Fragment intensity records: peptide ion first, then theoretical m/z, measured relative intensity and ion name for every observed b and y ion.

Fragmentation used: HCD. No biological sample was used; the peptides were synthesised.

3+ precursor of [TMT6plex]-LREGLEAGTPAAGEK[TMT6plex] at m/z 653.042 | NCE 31
	mz 314.703 intensity 4 (b3++)
	mz 376.276 intensity 16 (y1+)
	mz 401.237 intensity 93 (y6++)
	mz 451.761 intensity 5 (y7++)
	mz 464.277 intensity 21 (b6++)
	mz 499.795 intensity 7 (b7++)
	mz 505.318 intensity 10 (y2+)
	mz 528.306 intensity 18 (b8++)
	mz 562.340 intensity 55 (y3+)
	mz 578.830 intensity 100 (b9++)
	mz 627.356 intensity 9 (b10++)
	mz 633.377 intensity 55 (y4+)
	mz 662.875 intensity 57 (b11++)
	mz 698.393 intensity 43 (b12++)
	mz 704.414 intensity 29 (y5+)
	mz 726.904 intensity 9 (b13++)
	mz 791.425 intensity 11 (b14++)
	mz 801.467 intensity 71 (y6+)
	mz 807.936 intensity 2 (y14++)
	mz 902.514 intensity 7 (y7+)
	mz 927.546 intensity 6 (b6+)
	mz 959.536 intensity 5 (y8+)
	mz 998.583 intensity 3 (b7+)
	mz 1030.573 intensity 6 (y9+)
	mz 1055.605 intensity 7 (b8+)
	mz 1156.652 intensity 40 (b9+)
	mz 1324.742 intensity 2 (b11+)

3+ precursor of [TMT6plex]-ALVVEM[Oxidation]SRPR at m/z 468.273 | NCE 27
	mz 175.119 intensity 20 (y1+)
	mz 272.172 intensity 40 (y2+)
	mz 331.674 intensity 80 (y5++)
	mz 414.291 intensity 20 (b2+)
	mz 513.360 intensity 100 (b3+)
	mz 612.428 intensity 40 (b4+)
	mz 741.471 intensity 40 (b5+)

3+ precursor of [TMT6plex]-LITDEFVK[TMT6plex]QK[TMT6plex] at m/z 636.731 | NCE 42
	mz 343.254 intensity 80 (b1+)
	mz 376.276 intensity 100 (y1+)
	mz 431.300 intensity 9 (y3++)
	mz 456.338 intensity 25 (b2+)
	mz 504.334 intensity 23 (y2+)
	mz 554.368 intensity 15 (y5++)
	mz 557.386 intensity 15 (b3+)
	mz 618.889 intensity 17 (y6++)
	mz 672.413 intensity 40 (b4+)
	mz 726.927 intensity 12 (y8++)
	mz 783.469 intensity 10 (y9++)
	mz 801.456 intensity 25 (b5+)
	mz 861.592 intensity 12 (y3+)
	mz 948.524 intensity 22 (b6+)
	mz 960.661 intensity 9 (y4+)

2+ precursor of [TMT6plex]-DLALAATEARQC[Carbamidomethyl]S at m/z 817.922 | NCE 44
	mz 266.081 intensity 5 (y2+)
	mz 345.197 intensity 100 (b1+)
	mz 394.139 intensity 2 (y3+)
	mz 458.281 intensity 37 (b2+)
	mz 529.318 intensity 49 (b3+)
	mz 550.240 intensity 2 (y4+)
	mz 621.277 intensity 10 (y5+)
	mz 642.402 intensity 21 (b4+)
	mz 713.440 intensity 14 (b5+)
	mz 750.320 intensity 1 (y6+)
	mz 784.477 intensity 5 (b6+)
	mz 885.524 intensity 2 (b7+)
	mz 922.405 intensity 1 (y8+)
	mz 993.442 intensity 2 (y9+)
	mz 1106.526 intensity 1 (y10+)
	mz 1177.563 intensity 1 (y11+)
	mz 1290.647 intensity 2 (y12+)

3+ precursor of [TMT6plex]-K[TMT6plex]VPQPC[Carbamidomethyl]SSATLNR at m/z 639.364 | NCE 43
	mz 175.119 intensity 46 (y1+)
	mz 289.162 intensity 8 (y2+)
	mz 294.218 intensity 100 (b1++)
	mz 343.752 intensity 84 (b2++)
	mz 392.278 intensity 11 (b3++)
	mz 402.246 intensity 10 (y3+)
	mz 456.308 intensity 66 (b4++)
	mz 503.294 intensity 6 (y4+)
	mz 504.834 intensity 3 (b5++)
	mz 574.331 intensity 7 (y5+)
	mz 584.849 intensity 7 (b6++)
	mz 587.428 intensity 38 (b1+)
	mz 628.365 intensity 6 (b7++)
	mz 661.363 intensity 9 (y6+)
	mz 671.881 intensity 6 (b8++)
	mz 686.497 intensity 12 (b2+)
	mz 707.400 intensity 4 (b9++)
	mz 748.395 intensity 18 (y7+)
	mz 757.924 intensity 1 (b10++)
	mz 871.487 intensity 2 (b12++)
	mz 908.425 intensity 12 (y8+)
	mz 911.608 intensity 6 (b4+)
	mz 1005.478 intensity 34 (y9+)
	mz 1133.537 intensity 2 (y10+)
	mz 1230.590 intensity 15 (y11+)
	mz 1329.658 intensity 2 (y12+)

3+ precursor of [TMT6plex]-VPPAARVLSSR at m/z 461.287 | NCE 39
	mz 175.119 intensity 19 (y1+)
	mz 262.151 intensity 2 (y2+)
	mz 329.239 intensity 65 (b1+)
	mz 349.183 intensity 10 (y3+)
	mz 359.222 intensity 2 (y6++)
	mz 394.741 intensity 2 (y7++)
	mz 411.263 intensity 12 (b6++)
	mz 426.291 intensity 5 (b2+)
	mz 430.259 intensity 1 (y8++)
	mz 460.798 intensity 3 (b7++)
	mz 462.267 intensity 19 (y4+)
	mz 478.785 intensity 10 (y9++)
	mz 517.340 intensity 6 (b8++)
	mz 527.312 intensity 100 (y10++)
	mz 560.856 intensity 6 (b9++)
	mz 561.336 intensity 20 (y5+)
	mz 594.381 intensity 14 (b4+)
	mz 604.372 intensity 6 (b10++)
	mz 665.418 intensity 3 (b5+)
	mz 956.564 intensity 1 (y9+)
	mz 1053.616 intensity 1 (y10+)

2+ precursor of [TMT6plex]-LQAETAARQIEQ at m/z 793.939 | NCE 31
	mz 343.254 intensity 100 (b1+)
	mz 471.313 intensity 57 (b2+)
	mz 517.262 intensity 5 (y4+)
	mz 535.811 intensity 43 (b8++)
	mz 542.350 intensity 20 (b3+)
	mz 599.841 intensity 16 (b9++)
	mz 671.393 intensity 41 (b4+)
	mz 673.363 intensity 18 (y5+)
	mz 744.400 intensity 14 (y6+)
	mz 772.440 intensity 57 (b5+)
	mz 815.437 intensity 20 (y7+)
	mz 843.477 intensity 30 (b6+)
	mz 914.514 intensity 27 (b7+)
	mz 916.485 intensity 41 (y8+)
	mz 1045.527 intensity 23 (y9+)
	mz 1116.564 intensity 39 (y10+)
	mz 1244.623 intensity 59 (y11+)

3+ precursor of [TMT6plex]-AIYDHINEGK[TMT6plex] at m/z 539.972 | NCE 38
	mz 301.207 intensity 8 (b1+)
	mz 376.276 intensity 8 (y1+)
	mz 414.291 intensity 15 (b2+)
	mz 415.224 intensity 69 (b5++)
	mz 433.297 intensity 37 (y2+)
	mz 463.766 intensity 3 (y6++)
	mz 471.766 intensity 4 (b6++)
	mz 528.787 intensity 6 (b7++)
	mz 562.340 intensity 20 (y3+)
	mz 577.355 intensity 8 (b3+)
	mz 593.309 intensity 2 (b8++)
	mz 659.354 intensity 8 (y9++)
	mz 676.383 intensity 58 (y4+)
	mz 692.382 intensity 100 (b4+)
	mz 789.467 intensity 10 (y5+)
	mz 829.441 intensity 12 (b5+)

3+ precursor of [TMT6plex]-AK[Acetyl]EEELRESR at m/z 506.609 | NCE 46
	mz 175.119 intensity 48 (y1+)
	mz 236.160 intensity 5 (b2++)
	mz 262.151 intensity 100 (y2+)
	mz 274.151 intensity 6 (y4++)
	mz 300.681 intensity 5 (b3++)
	mz 301.207 intensity 41 (b1+)
	mz 330.693 intensity 61 (y5++)
	mz 391.194 intensity 38 (y3+)
	mz 395.214 intensity 10 (y6++)
	mz 459.736 intensity 14 (y7++)
	mz 471.313 intensity 80 (b2+)
	mz 486.266 intensity 2 (b6++)
	mz 524.257 intensity 5 (y8++)
	mz 564.317 intensity 6 (b7++)
	mz 600.355 intensity 59 (b3+)
	mz 609.310 intensity 10 (y9++)
	mz 660.379 intensity 2 (y5+)
	mz 729.398 intensity 37 (b4+)
	mz 858.441 intensity 25 (b5+)
	mz 971.525 intensity 4 (b6+)

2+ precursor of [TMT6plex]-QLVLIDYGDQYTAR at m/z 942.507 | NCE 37
	mz 175.119 intensity 32 (y1+)
	mz 246.156 intensity 7 (y2+)
	mz 347.204 intensity 6 (y3+)
	mz 358.229 intensity 100 (b1+)
	mz 471.313 intensity 81 (b2+)
	mz 510.267 intensity 6 (y4+)
	mz 570.381 intensity 75 (b3+)
	mz 638.326 intensity 86 (y5+)
	mz 683.465 intensity 48 (b4+)
	mz 753.353 intensity 3 (y6+)
	mz 796.549 intensity 18 (b5+)
	mz 810.374 intensity 7 (y7+)
	mz 911.576 intensity 36 (b6+)
	mz 973.437 intensity 84 (y8+)
	mz 1074.640 intensity 4 (b7+)
	mz 1088.464 intensity 17 (y9+)
	mz 1131.661 intensity 2 (b8+)
	mz 1201.548 intensity 16 (y10+)
	mz 1246.688 intensity 10 (b9+)
	mz 1314.632 intensity 25 (y11+)
	mz 1374.747 intensity 3 (b10+)
	mz 1413.701 intensity 15 (y12+)
	mz 1526.785 intensity 13 (y13+)

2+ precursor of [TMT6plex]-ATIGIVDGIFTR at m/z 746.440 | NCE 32
	mz 175.119 intensity 14 (y1+)
	mz 276.167 intensity 2 (y2+)
	mz 301.207 intensity 20 (b1+)
	mz 402.255 intensity 20 (b2+)
	mz 423.235 intensity 3 (y3+)
	mz 515.339 intensity 15 (b3+)
	mz 572.361 intensity 12 (b4+)
	mz 593.341 intensity 100 (y5+)
	mz 685.445 intensity 15 (b5+)
	mz 708.367 intensity 4 (y6+)
	mz 784.513 intensity 7 (b6+)
	mz 807.436 intensity 5 (y7+)
	mz 899.540 intensity 39 (b7+)
	mz 920.520 intensity 2 (y8+)
	mz 956.561 intensity 10 (b8+)
	mz 977.541 intensity 14 (y9+)
	mz 1069.646 intensity 8 (b9+)
	mz 1090.625 intensity 7 (y10+)
	mz 1191.673 intensity 12 (y11+)
	mz 1216.714 intensity 3 (b10+)
	mz 1317.762 intensity 3 (b11+)